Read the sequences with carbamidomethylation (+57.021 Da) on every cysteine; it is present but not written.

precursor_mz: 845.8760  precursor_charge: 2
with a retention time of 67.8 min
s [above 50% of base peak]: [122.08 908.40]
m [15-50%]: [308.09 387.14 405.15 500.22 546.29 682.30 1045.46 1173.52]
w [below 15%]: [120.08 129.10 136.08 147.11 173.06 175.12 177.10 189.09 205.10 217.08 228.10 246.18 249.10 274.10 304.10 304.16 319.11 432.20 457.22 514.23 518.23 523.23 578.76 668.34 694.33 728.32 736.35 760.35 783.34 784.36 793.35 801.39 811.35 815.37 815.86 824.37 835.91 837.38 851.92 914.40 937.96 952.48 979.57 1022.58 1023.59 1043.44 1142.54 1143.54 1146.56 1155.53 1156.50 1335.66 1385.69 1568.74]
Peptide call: [+43.0058]-EMTIQHPESCYRP
Posterior probability: 90%
Modifications: carbamylation on the N-terminus | Formula: C70H107N21O24S2 | Calculated mass: 1689.7239 Da | Error: +8.0 ppm | Bonds covered: 8 of 12 | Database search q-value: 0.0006 | Observed mass: 1689.737 Da
Fragment matches:
136.08 → imm Y
173.06 → b(1)
189.09 → internal ES-CO
217.08 → internal ES
304.10 → b(2)
387.14 → b(3)-H2O
405.15 → b(3)
432.20 → b(7)-NH3^2
500.22 → b(4)-H2O
514.23 → y(8)-H2O^2
518.23 → b(4)
523.23 → y(8)^2
578.76 → y(9)-NH3^2
682.30 → y(5)
694.33 → y(11)^2
811.35 → y(6)
908.40 → y(7)
1045.46 → y(8)
1156.50 → y(9)-NH3
1173.52 → y(9)

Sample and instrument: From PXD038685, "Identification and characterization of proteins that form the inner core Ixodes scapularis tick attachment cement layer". Species in the dataset: Ixodes scapularis and Oryctolagus cuniculus. Protein cleavage by trypsin. Instrument: Q Exactive HF.